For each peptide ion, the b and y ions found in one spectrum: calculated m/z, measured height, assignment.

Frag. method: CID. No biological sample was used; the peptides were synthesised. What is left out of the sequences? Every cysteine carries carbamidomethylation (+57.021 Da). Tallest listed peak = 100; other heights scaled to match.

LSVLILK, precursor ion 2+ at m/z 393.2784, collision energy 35
147.113 3 y1
201.123 29 b2
260.197 5 y2
293.220 2 y5 2+
300.192 3 b3
373.281 8 y3
413.276 3 b4
486.365 22 y4
526.360 4 b5
585.433 100 y5
639.444 3 b6
672.465 47 y6

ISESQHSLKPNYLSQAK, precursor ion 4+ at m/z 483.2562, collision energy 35
147.113 1 y1
201.123 14 b2
217.124 1 y4 2+
218.150 1 y2
273.666 1 y5 2+
330.166 1 b3
337.514 1 b9 3+
341.661 3 b6 2+
346.208 1 y3
350.198 1 y9 3+
355.198 1 y6 2+
385.177 1 b7 2+
412.219 2 y7 2+
416.903 3 y11 3+
417.198 3 b4
433.241 10 y4
441.719 1 b8 2+
460.745 11 y8 2+
462.233 5 b12 3+
462.589 11 y12 3+
499.928 8 b13 3+
505.767 2 b9 2+
524.793 3 y9 2+
528.939 2 b14 3+
534.286 35 y14 3+
545.257 1 b5
546.325 4 y5
554.293 1 b10 2+
571.625 100 b15 3+
581.335 7 y10 2+
595.304 4 b16 3+
611.315 5 b11 2+
624.851 23 y11 2+
682.315 1 b6
693.380 14 y12 2+
709.388 1 y6
749.388 1 b13 2+
757.410 1 y13 2+
769.348 2 b7
792.904 2 b14 2+
800.926 3 y14 2+
823.431 1 y7
856.934 1 b15 2+
882.432 1 b8
908.963 1 y16 2+
920.484 3 y8
1010.527 1 b9
1048.579 1 y9

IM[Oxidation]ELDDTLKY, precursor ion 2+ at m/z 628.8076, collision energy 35
182.081 2 y1
261.127 24 b2
310.176 25 y2
320.171 1 y5 2+
377.685 1 y6 2+
390.169 22 b3
423.260 5 y3
434.227 1 y7 2+
503.253 12 b4
524.308 19 y4
538.271 10 b9 2+
572.266 28 y9 2+
618.280 8 b5
639.335 13 y5
733.307 12 b6
754.362 30 y6
834.355 12 b7
867.446 28 y7
947.439 60 b8
996.488 100 y8
1075.534 8 b9
1143.524 12 y9

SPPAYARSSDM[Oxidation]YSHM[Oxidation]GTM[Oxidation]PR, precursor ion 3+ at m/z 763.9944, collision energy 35
272.172 2 y2
282.145 1 b3
289.142 1 y5 2+
353.182 1 b4
362.659 2 y6 2+
372.195 1 b7 2+
415.711 1 b8 2+
419.207 1 y3
431.189 4 y7 2+
459.227 1 b9 2+
474.705 3 y8 2+
516.245 2 b5
516.741 2 b10 2+
520.255 3 y4
556.237 1 y9 2+
577.276 9 y5
587.282 2 b6
590.259 1 b11 2+
629.754 11 y10 2+
671.790 4 b12 2+
724.312 10 y6
730.784 2 y12 2+
743.383 100 b7
783.836 4 b14 2+
830.416 1 b8
857.353 7 b15 2+
861.371 4 y7
885.864 2 b16 2+
887.869 2 y15 2+
917.448 1 b9
936.388 2 b17 2+
948.403 3 y8
969.401 5 y16 2+
1004.919 4 y17 2+
1009.906 5 b18 2+
1032.474 15 b10
1058.432 1 b19 2+
1101.972 1 y19 2+
1111.466 1 y9
1179.510 1 b11
1258.501 1 y10
1342.573 1 b12
1373.528 1 y11
1429.605 1 b13
1547.592 1 y13

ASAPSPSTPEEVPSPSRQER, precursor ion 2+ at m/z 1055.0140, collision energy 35
304.162 1 y2
327.166 1 b4
414.198 3 b5
432.220 6 y3
511.251 1 b6
588.321 2 y4
592.805 7 y10 2+
598.283 4 b7
657.326 2 y11 2+
699.331 4 b8
705.852 30 y12 2+
756.376 12 y13 2+
772.406 8 y6
796.384 2 b9
799.892 10 y14 2+
848.418 49 y15 2+
859.438 4 y7
903.437 1 b18 2+
925.426 13 b10
940.461 100 y17 2+
956.491 30 y8
967.958 4 b19 2+
975.979 41 y18 2+
1019.495 12 y19 2+
1054.469 1 b11
1055.559 1 y9
1153.537 7 b12
1184.602 22 y10
1250.590 6 b13
1313.644 1 y11
1337.622 4 b14
1410.697 13 y12
1434.675 1 b15
1511.745 2 y13
1521.707 4 b16
1598.777 1 y14
1677.808 6 b17
1695.830 2 y15
1805.866 2 b18
1934.909 28 b19

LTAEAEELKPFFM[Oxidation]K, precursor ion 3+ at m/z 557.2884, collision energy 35
215.139 6 b2
286.176 1 b3
294.148 1 y2
343.173 1 y5 2+
407.220 1 y6 2+
415.219 1 b4
441.217 1 y3
463.762 2 y7 2+
486.256 2 b5
493.264 1 b9 2+
528.283 1 y8 2+
541.790 1 b10 2+
588.285 1 y4
592.805 2 y9 2+
615.298 1 b6
615.324 1 b11 2+
628.323 6 y10 2+
685.338 4 y5
688.858 1 b12 2+
692.844 9 y11 2+
728.363 100 y12 2+
744.341 1 b7
778.887 22 y13 2+
813.433 1 y6
857.425 1 b8
926.517 1 y7
985.520 1 b9
1055.559 1 y8
1184.602 1 y9

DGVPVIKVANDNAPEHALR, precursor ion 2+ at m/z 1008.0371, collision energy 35
288.203 3 y2
359.240 2 y3
369.177 2 b4
440.269 3 b9 2+
468.245 7 b5
496.299 12 y4
497.290 3 b10 2+
581.329 14 b6
604.294 1 y11 2+
611.825 2 b12 2+
625.342 3 y5
647.344 1 b13 2+
653.829 6 y12 2+
695.870 1 b14 2+
709.424 7 b7
717.876 15 y13 2+
722.394 50 y6
760.391 1 b15 2+
774.418 17 y14 2+
793.432 12 y7
808.493 20 b8
823.952 3 y15 2+
828.921 2 b16 2+
864.439 31 b17 2+
872.479 100 y16 2+
879.530 14 b9
907.474 56 y8
920.981 7 b18 2+
922.013 4 y17 2+
950.524 99 y18 2+
993.573 10 b10
1022.501 22 y9
1108.600 23 b11
1136.544 28 y10
1207.581 61 y11
1222.643 6 b12
1293.680 7 b13
1306.650 48 y12
1390.733 2 b14
1434.745 36 y13
1519.775 8 b15
1547.829 7 y14
1646.897 2 y15
1656.834 3 b16
1727.871 3 b17
1743.950 1 y16
1840.955 6 b18
1843.018 1 y17

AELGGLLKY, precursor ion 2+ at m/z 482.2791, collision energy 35
182.081 50 y1
201.087 35 b2
297.186 1 y5 2+
310.176 22 y2
314.171 13 b3
371.193 5 b4
382.239 12 y7 2+
391.742 24 b8 2+
423.260 11 y3
428.214 3 b5
446.761 2 y8 2+
536.344 3 y4
541.298 13 b6
593.366 11 y5
650.387 40 y6
654.382 51 b7
763.471 70 y7
782.477 100 b8
892.514 1 y8

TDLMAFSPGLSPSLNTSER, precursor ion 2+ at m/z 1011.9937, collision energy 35
304.162 1 y2
330.166 1 b3
391.194 1 y3
461.206 1 b4
492.241 2 y4
495.746 1 y9 2+
532.244 4 b5
552.288 1 y10 2+
580.799 1 y11 2+
606.284 6 y5
629.325 3 y12 2+
672.841 4 y13 2+
679.312 10 b6
719.368 2 y6
766.344 18 b7
781.894 1 y15 2+
806.400 1 y7
863.397 1 b8
903.453 46 y8
903.956 46 y17 2+
920.418 2 b9
961.470 1 y18 2+
990.485 40 y9
1033.502 12 b10
1103.569 7 y10
1120.534 17 b11
1160.591 6 y11
1217.587 1 b12
1257.643 100 y12
1304.619 1 b13
1344.675 44 y13
1417.703 3 b14
1491.744 13 y14
1531.746 1 b15
1562.781 5 y15
1632.794 1 b16
1693.821 1 y16
1719.826 1 b17
1848.868 1 b18

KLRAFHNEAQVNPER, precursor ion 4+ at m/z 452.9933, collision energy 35
157.113 1 b4 3+
175.119 2 y1
201.111 10 y3 2+
206.136 1 b5 3+
235.166 1 b4 2+
242.186 1 b2
258.132 5 y4 2+
304.162 2 y2
307.666 4 y5 2+
308.700 1 b5 2+
332.851 4 b8 3+
356.530 6 b9 3+
371.696 2 y6 2+
377.230 2 b6 2+
398.287 1 b3
398.527 1 y10 3+
399.216 63 b10 3+
401.214 75 y3
407.214 1 y7 2+
432.239 31 b11 3+
434.251 16 b7 2+
470.253 100 b12 3+
498.772 5 b8 2+
502.604 1 b13 3+
515.257 29 y4
528.757 1 y9 2+
534.291 17 b9 2+
545.618 1 b14 3+
597.286 1 y10 2+
598.320 96 b10 2+
614.326 16 y5
616.393 2 b5
647.854 32 b11 2+
704.876 14 b12 2+
742.384 1 y6
753.402 1 b13 2+
753.452 1 b6
813.421 1 y7
1067.574 1 b9

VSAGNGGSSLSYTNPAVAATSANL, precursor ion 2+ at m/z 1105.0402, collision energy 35
317.182 1 y3
404.214 5 y4
429.209 1 b5
486.231 4 b6
505.262 7 y5
543.252 3 b7
576.299 8 y6
630.284 4 b8
647.336 22 y7
717.316 4 b9
746.404 7 y8
817.441 4 y9
830.400 100 b10
914.494 20 y10
917.432 6 b11
1028.537 3 y11
1080.496 3 b12
1129.585 1 y12
1181.543 1 b13
1292.648 2 y13
1295.586 8 b14
1379.680 4 y14
1463.676 1 b16
1492.764 1 y15
1562.745 12 b17
1579.796 2 y16
1633.782 4 b18
1666.828 1 y17
1805.866 1 b20
1892.898 1 b21
1951.936 1 y21

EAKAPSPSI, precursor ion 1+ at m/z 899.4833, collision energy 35
316.187 54 y3
329.182 6 b3
400.219 25 b4
403.219 7 y4
497.272 3 b5
500.271 100 y5
571.309 57 y6
584.304 21 b6
681.357 5 b7
699.404 37 y7
768.389 13 b8
770.441 19 y8

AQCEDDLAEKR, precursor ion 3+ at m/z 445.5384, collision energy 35
152.111 1 y2 2+
175.119 1 y1
200.103 15 b2
252.150 2 y4 2+
303.214 4 y2
308.692 15 y5 2+
360.134 4 b3
366.206 6 y6 2+
423.719 6 y7 2+
432.257 2 y3
488.241 11 y8 2+
489.176 4 b4
503.294 2 y4
568.256 100 y9 2+
580.748 1 b10 2+
604.203 2 b5
616.378 1 y5
632.285 3 y10 2+
719.230 3 b6
731.405 1 y6
832.314 1 b7
846.432 1 y7
903.351 1 b8
1032.394 1 b9